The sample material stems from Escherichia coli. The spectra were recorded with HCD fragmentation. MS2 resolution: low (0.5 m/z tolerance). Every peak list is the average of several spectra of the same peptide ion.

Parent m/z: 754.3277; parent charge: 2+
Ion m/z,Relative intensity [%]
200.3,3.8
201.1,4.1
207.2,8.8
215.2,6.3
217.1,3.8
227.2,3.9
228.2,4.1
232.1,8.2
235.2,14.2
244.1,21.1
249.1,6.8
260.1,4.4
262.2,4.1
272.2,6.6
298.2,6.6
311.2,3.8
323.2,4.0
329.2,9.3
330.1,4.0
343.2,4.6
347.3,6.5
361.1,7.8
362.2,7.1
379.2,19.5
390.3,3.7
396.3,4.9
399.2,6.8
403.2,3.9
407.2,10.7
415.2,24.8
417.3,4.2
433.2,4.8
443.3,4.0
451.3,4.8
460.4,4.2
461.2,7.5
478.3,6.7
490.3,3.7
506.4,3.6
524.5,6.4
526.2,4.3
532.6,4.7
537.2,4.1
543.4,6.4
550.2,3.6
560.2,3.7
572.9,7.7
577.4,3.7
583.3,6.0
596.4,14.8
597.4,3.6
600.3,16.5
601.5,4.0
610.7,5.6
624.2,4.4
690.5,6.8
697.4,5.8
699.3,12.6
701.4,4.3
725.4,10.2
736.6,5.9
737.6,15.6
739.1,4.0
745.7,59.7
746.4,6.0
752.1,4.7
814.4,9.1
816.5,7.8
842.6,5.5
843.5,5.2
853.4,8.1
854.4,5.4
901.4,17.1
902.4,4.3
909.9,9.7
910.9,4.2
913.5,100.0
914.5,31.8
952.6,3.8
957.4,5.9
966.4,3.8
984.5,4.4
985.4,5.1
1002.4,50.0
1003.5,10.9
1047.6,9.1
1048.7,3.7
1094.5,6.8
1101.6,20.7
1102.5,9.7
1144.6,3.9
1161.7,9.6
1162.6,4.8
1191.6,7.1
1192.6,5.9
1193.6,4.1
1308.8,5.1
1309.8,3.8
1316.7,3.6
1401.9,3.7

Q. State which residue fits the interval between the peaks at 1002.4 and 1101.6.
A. The spacing of 99.2 matches valine (V), whose residue mass is 99.1.

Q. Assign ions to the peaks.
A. 415.2 (y_3) | 543.4 (y_4) | 600.3 (y_5) | 699.3 (y_6) | 814.4 (y_7) | 901.4 (y_8) | 1002.4 (y_9) | 1101.6 (y_10) | 244.1 (b_3) | 407.2 (b_4) | 260.1 (y_2-H2O) | 526.2 (y_4-NH3) | 984.5 (y_9-H2O) | 985.4 (y_9-NH3) | 379.2 (a_4) | 478.3 (a_5) | 745.7 (precursor-H2O++) | 902.4 (y_8 isotope) | 1003.5 (y_9 isotope) | 1102.5 (y_10 isotope)

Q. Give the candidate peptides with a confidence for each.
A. GDAYVTSDVGQHQM
ID confidence: 99%

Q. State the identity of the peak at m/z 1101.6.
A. The annotation at m/z 1101.6 is y_10, which stands for the last 10 residues (VTSDVGQHQM), charge 1+.

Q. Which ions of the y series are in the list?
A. y3, y4, y5, y6, y7, y8, y9 and y10.

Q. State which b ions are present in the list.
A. b3 and b4.

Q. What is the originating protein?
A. Acetolactate synthase isozyme 3 large subunit (ilvI, P00893), residues 387 to 400.